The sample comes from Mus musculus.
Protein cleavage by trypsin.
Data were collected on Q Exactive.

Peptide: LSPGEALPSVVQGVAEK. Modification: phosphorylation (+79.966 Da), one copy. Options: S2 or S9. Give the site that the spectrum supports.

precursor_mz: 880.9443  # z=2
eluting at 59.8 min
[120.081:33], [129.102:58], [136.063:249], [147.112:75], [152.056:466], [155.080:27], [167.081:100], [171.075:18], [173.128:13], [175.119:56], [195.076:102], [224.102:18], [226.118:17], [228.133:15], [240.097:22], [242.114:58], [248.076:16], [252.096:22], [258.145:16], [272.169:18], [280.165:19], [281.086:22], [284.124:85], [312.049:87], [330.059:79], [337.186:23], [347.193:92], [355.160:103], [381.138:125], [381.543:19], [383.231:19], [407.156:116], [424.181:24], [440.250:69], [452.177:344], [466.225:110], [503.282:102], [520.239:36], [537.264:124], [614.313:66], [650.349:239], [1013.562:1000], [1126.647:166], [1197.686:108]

site: S2 | peptide: LS[+79.9663]PGEALPSVVQGVAEK. The observation of y10 at 1013.562, y11 at 1126.647 and y12 at 1197.686 is consistent with S2 and inconsistent with S9.

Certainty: 0.99
Peak annotations: 1013.562 y10, 650.349 b7-H3PO4, 1126.647 y11, 537.264 b6-H3PO4, 466.225 b5-H3PO4, 1197.686 y12, 355.160 int PGEA, 503.282 y5, 347.193 y3, 284.124 int PGE, 147.112 y1, 614.313 y6-NH3, 129.102 y1-H2O, 155.080 int PG, 337.186 b4-H3PO4, 281.086 b2, 383.231 int PSVV, 280.165 b3-H3PO4, 258.145 y2-H2O, 228.133 int VQ